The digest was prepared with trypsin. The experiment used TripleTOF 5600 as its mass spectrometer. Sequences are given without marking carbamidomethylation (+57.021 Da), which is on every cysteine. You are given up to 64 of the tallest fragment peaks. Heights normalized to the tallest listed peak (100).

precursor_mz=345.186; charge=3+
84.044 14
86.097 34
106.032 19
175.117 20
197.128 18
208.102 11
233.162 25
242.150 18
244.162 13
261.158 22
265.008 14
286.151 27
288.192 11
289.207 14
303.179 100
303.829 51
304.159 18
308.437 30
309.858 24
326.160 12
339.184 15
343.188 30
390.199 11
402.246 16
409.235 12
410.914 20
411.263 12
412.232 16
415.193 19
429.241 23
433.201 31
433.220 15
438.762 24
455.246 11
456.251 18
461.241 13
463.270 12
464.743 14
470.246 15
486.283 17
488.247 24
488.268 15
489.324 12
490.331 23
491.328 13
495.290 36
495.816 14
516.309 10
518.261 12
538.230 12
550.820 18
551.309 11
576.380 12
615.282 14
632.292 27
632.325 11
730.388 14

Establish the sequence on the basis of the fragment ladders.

The precursor's neutral mass is 1032.536 Da, given m/z 345.186 and charge 3+.

The y ions, taken from the C-terminus, build up from water plus a proton (19.018):
y1 175.117: +156.099 = R
y2 303.179: +128.062 = Q
y3 402.246: +99.067 = V
Remaining mass between the last y ion and MH+: 631.30 = unidentified residues

The b series is read from the N-terminus and starts from a proton (1.007):
b2 261.158: +260.151 = a gap, perhaps F + L/I
b3 390.199: +129.041 = E
b4 518.261: +128.062 = Q
b5 632.292: +114.031 = N
Last b ion to whole peptide (MH+, less water): 383.24 = unidentified residues

Combined: <gap 260.151>EQNVQR. These steps give only the mass of each gap.

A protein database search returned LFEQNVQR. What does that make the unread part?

LF weighs 260.152, for the gap of 260.151.
Calculated mass 1032.535 Da; observed 1032.536 Da.

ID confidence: high
What each peak is: 84.044 = immonium E-H2O | 86.097 = immonium L/I | 175.117 = y1 | 233.162 = a2 | 261.158 = b2 | 286.151 = y2-NH3 | 303.179 = y2 | 339.184 = parent-H2O 3+ | 390.199 = b3 | 402.246 = y3 | 518.261 = b4 | 615.282 = b5-NH3 | 632.292 = b5